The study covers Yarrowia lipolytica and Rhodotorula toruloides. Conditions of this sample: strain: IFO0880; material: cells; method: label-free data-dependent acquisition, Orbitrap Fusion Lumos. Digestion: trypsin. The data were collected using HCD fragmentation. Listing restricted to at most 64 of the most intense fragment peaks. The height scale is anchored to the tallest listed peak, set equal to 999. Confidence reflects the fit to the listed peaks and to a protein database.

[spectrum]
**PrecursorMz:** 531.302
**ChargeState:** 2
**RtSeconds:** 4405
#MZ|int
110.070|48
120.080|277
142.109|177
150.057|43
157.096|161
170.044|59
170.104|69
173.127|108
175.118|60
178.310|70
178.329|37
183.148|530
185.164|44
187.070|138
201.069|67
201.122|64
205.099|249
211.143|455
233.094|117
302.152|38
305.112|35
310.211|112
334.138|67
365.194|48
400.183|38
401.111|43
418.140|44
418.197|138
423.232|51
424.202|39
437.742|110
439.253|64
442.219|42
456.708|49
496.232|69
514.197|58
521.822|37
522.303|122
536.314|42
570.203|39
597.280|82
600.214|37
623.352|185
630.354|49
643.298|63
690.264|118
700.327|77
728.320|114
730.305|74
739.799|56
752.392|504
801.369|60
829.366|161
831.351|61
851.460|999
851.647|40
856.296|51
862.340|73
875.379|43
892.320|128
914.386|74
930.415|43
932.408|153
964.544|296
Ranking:
1. PLVESLFTR (0.99)
Calculated monoisotopic mass: 1060.5917 Da
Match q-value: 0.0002
Cleavage: one end was not made by the enzyme
Order not fixed by the main ion series: F7-T8
Fragment assignments: 851.460 y7+ | 183.148 a2+ | 752.392 y6+ | 211.143 b2+ | 964.544 y8+ | 120.080 imm. F | 623.352 y5+ | 310.211 b3+ | 173.127 int. SL-CO | 201.122 int. SL | 439.253 b4+ | 175.118 y1+ | 423.232 y3+ | 536.314 y4+